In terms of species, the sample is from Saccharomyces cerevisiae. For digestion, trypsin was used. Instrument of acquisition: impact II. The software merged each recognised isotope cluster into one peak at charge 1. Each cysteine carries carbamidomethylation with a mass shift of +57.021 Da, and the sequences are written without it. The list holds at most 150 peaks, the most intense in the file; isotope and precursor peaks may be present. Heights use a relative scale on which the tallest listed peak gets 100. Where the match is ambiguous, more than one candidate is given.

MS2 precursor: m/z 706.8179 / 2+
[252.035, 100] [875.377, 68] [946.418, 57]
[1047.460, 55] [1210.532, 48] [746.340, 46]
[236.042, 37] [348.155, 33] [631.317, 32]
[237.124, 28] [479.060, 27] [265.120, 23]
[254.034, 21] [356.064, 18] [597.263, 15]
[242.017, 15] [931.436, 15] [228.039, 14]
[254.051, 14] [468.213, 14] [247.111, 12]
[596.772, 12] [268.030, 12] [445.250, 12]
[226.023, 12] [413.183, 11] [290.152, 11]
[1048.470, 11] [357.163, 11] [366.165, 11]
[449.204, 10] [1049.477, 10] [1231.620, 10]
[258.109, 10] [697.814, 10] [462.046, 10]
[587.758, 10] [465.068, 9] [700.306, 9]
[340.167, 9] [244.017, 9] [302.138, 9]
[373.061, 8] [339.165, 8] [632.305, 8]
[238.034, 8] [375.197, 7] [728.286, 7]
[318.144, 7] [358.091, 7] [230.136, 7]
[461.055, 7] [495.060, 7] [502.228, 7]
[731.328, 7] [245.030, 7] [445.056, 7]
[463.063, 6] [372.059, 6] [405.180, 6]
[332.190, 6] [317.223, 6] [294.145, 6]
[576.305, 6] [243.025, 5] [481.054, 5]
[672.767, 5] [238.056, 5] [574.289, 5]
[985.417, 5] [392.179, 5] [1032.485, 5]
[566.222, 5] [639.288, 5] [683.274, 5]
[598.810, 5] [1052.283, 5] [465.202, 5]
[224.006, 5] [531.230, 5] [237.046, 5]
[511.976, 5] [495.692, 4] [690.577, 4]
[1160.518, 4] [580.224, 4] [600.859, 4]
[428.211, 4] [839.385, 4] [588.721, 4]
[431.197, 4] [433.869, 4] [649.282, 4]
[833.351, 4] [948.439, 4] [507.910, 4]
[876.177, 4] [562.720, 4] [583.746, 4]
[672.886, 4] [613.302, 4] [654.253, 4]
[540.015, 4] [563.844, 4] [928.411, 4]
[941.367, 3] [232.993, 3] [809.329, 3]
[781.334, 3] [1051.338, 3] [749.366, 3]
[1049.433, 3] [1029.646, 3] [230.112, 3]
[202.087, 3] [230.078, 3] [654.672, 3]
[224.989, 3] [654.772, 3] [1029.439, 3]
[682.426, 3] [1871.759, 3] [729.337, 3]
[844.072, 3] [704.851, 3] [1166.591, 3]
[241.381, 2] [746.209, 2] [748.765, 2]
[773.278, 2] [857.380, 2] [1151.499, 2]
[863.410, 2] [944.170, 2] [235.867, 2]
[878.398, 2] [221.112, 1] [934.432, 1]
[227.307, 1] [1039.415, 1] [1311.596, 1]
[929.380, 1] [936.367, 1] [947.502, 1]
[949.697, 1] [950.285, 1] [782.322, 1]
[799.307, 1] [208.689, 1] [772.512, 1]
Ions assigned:
* 258.11 = int(GEA)
* 348.16 = b_3-H2O+
* 366.17 = b_3+
* 445.25 = y_5+
* 449.20 = b_4-H2O+
* 465.20 = y_10-NH3++
* 574.29 = y_6+
* 597.26 = y_12-NH3++
* 613.30 = y_7-H2O+
* 631.32 = y_7+
* 649.28 = b_6-H2O+
* 697.81 = parent-H2O++
* 746.34 = y_8+
* 782.32 = b_7+
* 857.38 = y_9-H2O+
* 875.38 = y_9+
* 928.41 = y_10-H2O+
* 929.38 = y_10-NH3+
* 946.42 = y_10+
* 1039.42 = b_10+
* 1047.46 = y_11+
* 1048.47 = y_11+ M+1
* 1049.48 = y_11+ M+2
* 1210.53 = y_12+
First choice: TTYTAEDGEAGAAR
Match probability: 0.99
Other contenders: n/a
Mods: none; Chemical formula: C57H89N17O25; Precursor mass error: -0.2 ppm; Share of listed intensity explained: 34%; Bonds covered: 9 of 13; Source protein: GTPase MTG2, mitochondrial (MTG2, P38860); Residues: 149-162; Taxon: Saccharomyces cerevisiae; Measured neutral mass: 1411.621 Da; Residues the ladder does not order: G11-R14